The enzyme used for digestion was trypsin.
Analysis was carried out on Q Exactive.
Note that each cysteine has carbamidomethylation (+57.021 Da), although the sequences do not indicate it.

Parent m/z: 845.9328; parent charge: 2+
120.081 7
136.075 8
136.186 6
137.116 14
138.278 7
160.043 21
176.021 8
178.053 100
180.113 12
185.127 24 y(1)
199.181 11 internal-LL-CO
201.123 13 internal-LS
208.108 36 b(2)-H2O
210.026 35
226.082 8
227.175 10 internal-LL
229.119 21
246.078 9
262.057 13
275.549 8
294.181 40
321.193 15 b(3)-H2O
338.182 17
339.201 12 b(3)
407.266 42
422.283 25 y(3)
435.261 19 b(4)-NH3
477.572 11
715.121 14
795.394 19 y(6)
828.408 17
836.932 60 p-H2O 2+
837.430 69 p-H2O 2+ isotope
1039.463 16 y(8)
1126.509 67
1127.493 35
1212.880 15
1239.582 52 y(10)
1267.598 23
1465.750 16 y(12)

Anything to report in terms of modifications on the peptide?
Yes. Modification(s): a heavy SILAC label on K13 and a heavy SILAC label on R14.

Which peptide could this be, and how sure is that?
- QPLLLSEDEEDTK[+8.0142]R[+10.0083] 99%

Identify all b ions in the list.
b3.

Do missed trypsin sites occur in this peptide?
Missed sites: 0.